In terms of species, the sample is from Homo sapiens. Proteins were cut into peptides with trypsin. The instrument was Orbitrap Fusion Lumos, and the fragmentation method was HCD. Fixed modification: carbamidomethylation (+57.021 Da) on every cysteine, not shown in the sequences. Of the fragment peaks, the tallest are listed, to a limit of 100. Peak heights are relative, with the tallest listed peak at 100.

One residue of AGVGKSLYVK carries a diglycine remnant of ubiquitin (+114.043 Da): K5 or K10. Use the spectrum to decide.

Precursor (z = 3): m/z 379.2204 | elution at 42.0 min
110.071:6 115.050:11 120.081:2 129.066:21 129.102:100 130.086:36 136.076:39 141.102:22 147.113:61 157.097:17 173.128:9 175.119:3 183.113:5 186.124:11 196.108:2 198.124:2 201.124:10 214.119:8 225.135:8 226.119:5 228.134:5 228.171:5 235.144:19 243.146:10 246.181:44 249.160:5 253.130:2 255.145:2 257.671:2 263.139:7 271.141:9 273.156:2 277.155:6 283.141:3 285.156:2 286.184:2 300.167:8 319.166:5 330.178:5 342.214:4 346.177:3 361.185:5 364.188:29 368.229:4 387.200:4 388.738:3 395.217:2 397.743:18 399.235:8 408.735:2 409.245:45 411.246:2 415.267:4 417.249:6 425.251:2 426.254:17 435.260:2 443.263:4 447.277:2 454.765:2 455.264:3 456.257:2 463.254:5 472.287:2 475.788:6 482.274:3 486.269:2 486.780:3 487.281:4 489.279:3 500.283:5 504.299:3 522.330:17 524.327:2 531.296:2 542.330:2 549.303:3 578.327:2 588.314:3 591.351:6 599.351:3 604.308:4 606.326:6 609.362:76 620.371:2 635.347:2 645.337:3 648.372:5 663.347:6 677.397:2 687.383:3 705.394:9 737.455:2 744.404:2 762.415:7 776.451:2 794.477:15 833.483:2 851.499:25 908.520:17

Site: K5. Peptide: AGVGK[GG]SLYVK. A fit to y1 at 147.113, y3 at 409.245 and y5 at 609.362 is obtained with K5 and not with K10.

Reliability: almost certain, 99%
Assignments: 129.102 = y1-18, 609.362 = y5, 147.113 = y1, 409.245 = y3, 246.181 = y2, 136.076 = imm Y, 130.086 = y1-17, 364.188 = int. SLY, 851.499 = y6, 129.066 = b2, 235.144 = int. YV-28, 908.520 = y7, 522.330 = y4, 426.254 = y6^2, 157.097 = int. GV, 201.124 = int. SL, 173.128 = int. SL-28, 214.119 = int. GVG, 399.235 = int. VGK[GG], 300.167 = int. GK[GG], 263.139 = int. YV, 606.326 = int. K[GG]SLY, 277.155 = int. LY, 417.249 = y6-18^2, 591.351 = y5-18, 463.254 = int. SLYV, 228.134 = b3, 500.283 = int. GK[GG]SL, 183.113 = int. SL-18, 330.178 = int. K[GG]S, 228.171 = y2-18, 249.160 = int. LY-28, 387.200 = int. GK[GG]S, 443.263 = int. K[GG]SL, 346.177 = int. SLY-18, 504.299 = y8^2, 285.156 = b4, 456.257 = int. GVGK[GG], 255.145 = b5-18^2, 454.765 = y7^2, 425.251 = int. K[GG]SL-18, 486.269 = b9-18^2, 833.483 = y6-18